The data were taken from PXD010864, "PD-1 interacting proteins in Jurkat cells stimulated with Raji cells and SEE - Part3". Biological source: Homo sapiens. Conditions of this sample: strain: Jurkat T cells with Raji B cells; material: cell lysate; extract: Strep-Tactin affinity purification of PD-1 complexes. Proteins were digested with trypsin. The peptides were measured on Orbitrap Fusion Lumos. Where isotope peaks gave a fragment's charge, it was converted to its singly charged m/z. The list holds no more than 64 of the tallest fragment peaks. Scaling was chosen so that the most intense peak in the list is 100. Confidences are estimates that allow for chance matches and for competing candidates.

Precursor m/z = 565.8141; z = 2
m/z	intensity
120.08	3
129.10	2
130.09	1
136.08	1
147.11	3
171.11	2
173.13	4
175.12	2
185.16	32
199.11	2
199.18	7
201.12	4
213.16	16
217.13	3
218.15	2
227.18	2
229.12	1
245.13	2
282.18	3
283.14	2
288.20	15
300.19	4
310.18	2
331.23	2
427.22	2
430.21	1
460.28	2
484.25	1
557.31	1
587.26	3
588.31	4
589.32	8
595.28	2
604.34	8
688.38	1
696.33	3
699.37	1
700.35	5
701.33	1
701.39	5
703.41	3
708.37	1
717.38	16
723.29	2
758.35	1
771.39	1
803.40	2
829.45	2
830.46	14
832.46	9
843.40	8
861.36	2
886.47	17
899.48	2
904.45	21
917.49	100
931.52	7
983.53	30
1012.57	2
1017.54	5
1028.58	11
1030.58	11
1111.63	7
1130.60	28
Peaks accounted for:
147.11 y1+ +K
310.18 y2+ +Y
688.38 y5+ +QHL
803.40 y6+ +D
904.45 y7+ +T
1017.54 y8+ +L
227.18 b2+ +LL
708.37 b6+
129.10 y1-H2O+
130.09 y1-NH3+
199.18 a2+
136.08 Imm-Y
Leading candidate: LLTDQHLYK
How sure: 0.90
Also possible: none
PTMs: none
Chemical formula: C52H83N13O15
Calculated mass: 1129.6132 Da
Share of listed intensity explained: 10%
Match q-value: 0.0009
Taxon: Homo sapiens
Neutral mass: 1129.614 Da
Cleavage: one end was not made by the enzyme